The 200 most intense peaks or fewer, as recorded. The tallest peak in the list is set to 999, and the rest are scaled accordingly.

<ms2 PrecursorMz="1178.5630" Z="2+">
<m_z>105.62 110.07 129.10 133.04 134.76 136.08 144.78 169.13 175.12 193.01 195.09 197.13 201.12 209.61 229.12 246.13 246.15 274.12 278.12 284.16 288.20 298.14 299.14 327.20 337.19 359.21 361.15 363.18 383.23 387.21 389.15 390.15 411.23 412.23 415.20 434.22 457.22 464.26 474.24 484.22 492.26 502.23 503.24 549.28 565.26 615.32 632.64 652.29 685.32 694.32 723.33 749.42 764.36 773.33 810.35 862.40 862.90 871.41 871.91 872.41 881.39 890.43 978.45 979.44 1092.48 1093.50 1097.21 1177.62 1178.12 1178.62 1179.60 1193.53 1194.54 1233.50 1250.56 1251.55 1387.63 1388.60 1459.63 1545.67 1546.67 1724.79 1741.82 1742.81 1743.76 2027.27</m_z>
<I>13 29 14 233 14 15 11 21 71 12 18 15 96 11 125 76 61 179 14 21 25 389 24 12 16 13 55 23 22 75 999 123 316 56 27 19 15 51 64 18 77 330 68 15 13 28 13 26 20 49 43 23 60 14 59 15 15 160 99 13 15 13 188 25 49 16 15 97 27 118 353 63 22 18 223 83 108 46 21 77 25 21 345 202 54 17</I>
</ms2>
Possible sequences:
  DIC(+57.02)LIPVSAHGTNPASASMAGMR: 99%
Calculated monoisotopic mass: 2355.1134 Da | Matched intensity: 69% | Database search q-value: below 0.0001 | Residues whose order the peaks leave open: D1-I2, P6-V7, S8-A9, G21-M22
What each peak is: 110.07 -> H immonium | 133.04 -> C(cam) immonium | 169.13 -> internal PV-CO | 175.12 -> y1 | 195.09 -> internal HG | 197.13 -> internal PV | 201.12 -> a2 | 229.12 -> b2 | 246.13 -> internal IC(+57.02)-CO | 274.12 -> internal IC(+57.02) | 284.16 -> internal PVS | 361.15 -> a3 | 363.18 -> y3 | 387.21 -> internal IC(+57.02)L | 389.15 -> b3 | 390.15 -> b3 isotope | 434.22 -> y4 | 474.24 -> a4 | 484.22 -> b4-H2O | 492.26 -> internal PVSAH | 502.23 -> b4 | 503.24 -> b4 isotope | 549.28 -> internal PVSAHG | 565.26 -> y5 | 615.32 -> b5 | 652.29 -> y6 | 685.32 -> y14-H2O^2+ | 694.32 -> y14^2+ | 723.33 -> y7 | 773.33 -> y16^2+ | 810.35 -> y8 | 862.40 -> y18-H2O^2+ | 862.90 -> y18-H2O^2+ isotope | 871.41 -> y18^2+ | 871.91 -> y18^2+ isotope | 872.41 -> y18^2+ 2nd isotope | 881.39 -> y9 | 978.45 -> y10 | 979.44 -> y10 isotope | 1092.48 -> y11 | 1193.53 -> y12 | 1194.54 -> y12 isotope | 1250.56 -> y13 | 1387.63 -> y14 | 1545.67 -> y16 | 1546.67 -> y16 isotope | 1724.79 -> y18-NH3 | 1741.82 -> y18 | 1742.81 -> y18 isotope

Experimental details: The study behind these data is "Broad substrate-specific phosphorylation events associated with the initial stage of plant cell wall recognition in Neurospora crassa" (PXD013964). This one is from Neurospora crassa. Sample conditions: strain: FGSC 2489; genotype: wild type; medium: Vogel's salts, pre-grown on 2% sucrose; treatment: D-xylose; dose: 2 mM; time: 2 minute. Digested with trypsin. Measurements were performed with Q Exactive as the instrument.